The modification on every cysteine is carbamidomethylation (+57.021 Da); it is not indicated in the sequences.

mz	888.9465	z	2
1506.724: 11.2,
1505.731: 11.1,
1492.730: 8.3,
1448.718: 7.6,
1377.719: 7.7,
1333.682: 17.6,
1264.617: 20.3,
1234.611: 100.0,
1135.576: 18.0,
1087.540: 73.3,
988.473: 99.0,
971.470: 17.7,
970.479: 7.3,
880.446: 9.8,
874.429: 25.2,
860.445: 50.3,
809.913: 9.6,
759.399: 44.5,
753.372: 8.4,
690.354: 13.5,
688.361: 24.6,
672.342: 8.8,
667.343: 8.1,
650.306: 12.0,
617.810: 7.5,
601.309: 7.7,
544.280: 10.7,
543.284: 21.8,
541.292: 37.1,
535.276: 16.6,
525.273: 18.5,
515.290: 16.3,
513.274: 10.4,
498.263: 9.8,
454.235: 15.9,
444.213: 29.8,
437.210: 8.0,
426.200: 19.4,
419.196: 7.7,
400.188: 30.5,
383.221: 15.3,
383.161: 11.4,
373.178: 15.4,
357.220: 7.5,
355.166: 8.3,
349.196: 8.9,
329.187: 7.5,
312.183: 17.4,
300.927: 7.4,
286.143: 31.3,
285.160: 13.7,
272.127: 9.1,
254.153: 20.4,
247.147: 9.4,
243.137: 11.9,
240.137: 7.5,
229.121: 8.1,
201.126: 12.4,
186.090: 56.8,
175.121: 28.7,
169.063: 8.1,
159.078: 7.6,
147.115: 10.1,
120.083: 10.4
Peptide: ANVDIEFQPIDWAMK (confidence 0.99)
Modifications: none
Formula: C81H121N19O24S
Calculated mass: 1775.8553 Da
Precursor mass error: +13.0 ppm
Share of listed intensity explained: 26%
Cleavages seen: 10 of 14
Interpreted peaks:
1506.724: 11.2 (?),
1505.731: 11.1 (?),
1492.730: 8.3 (y12),
1448.718: 7.6 (?),
1377.719: 7.7 (?),
1333.682: 17.6 (?),
1264.617: 20.3 (y10),
1234.611: 100.0 (?),
1135.576: 18.0 (y9),
1087.540: 73.3 (?),
988.473: 99.0 (?),
971.470: 17.7 (y8-NH3),
970.479: 7.3 (?),
880.446: 9.8 (?),
874.429: 25.2 (?),
860.445: 50.3 (y7),
809.913: 9.6 (?),
759.399: 44.5 (?),
753.372: 8.4 (?),
690.354: 13.5 (?),
688.361: 24.6 (?),
672.342: 8.8 (?),
667.343: 8.1 (?),
650.306: 12.0 (y5),
617.810: 7.5 (?),
601.309: 7.7 (?),
544.280: 10.7 (?),
543.284: 21.8 (?),
541.292: 37.1 (?),
535.276: 16.6 (y4),
525.273: 18.5 (?),
515.290: 16.3 (?),
513.274: 10.4 (b5),
498.263: 9.8 (?),
454.235: 15.9 (internal QPID),
444.213: 29.8 (?),
437.210: 8.0 (?),
426.200: 19.4 (?),
419.196: 7.7 (?),
400.188: 30.5 (b4),
383.221: 15.3 (?),
383.161: 11.4 (b4-NH3),
373.178: 15.4 (?),
357.220: 7.5 (?),
355.166: 8.3 (?),
349.196: 8.9 (y3),
329.187: 7.5 (?),
312.183: 17.4 (?),
300.927: 7.4 (?),
286.143: 31.3 (?),
285.160: 13.7 (b3),
272.127: 9.1 (?),
254.153: 20.4 (?),
247.147: 9.4 (?),
243.137: 11.9 (?),
240.137: 7.5 (?),
229.121: 8.1 (?),
201.126: 12.4 (?),
186.090: 56.8 (b2),
175.121: 28.7 (?),
169.063: 8.1 (b2-NH3),
159.078: 7.6 (?),
147.115: 10.1 (y1),
120.083: 10.4 (immonium F)

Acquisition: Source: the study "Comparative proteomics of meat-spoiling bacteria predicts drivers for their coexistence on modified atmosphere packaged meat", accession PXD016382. Cleaved with trypsin. Spectra were acquired by HCD fragmentation; the instrument was Q Exactive HF-X.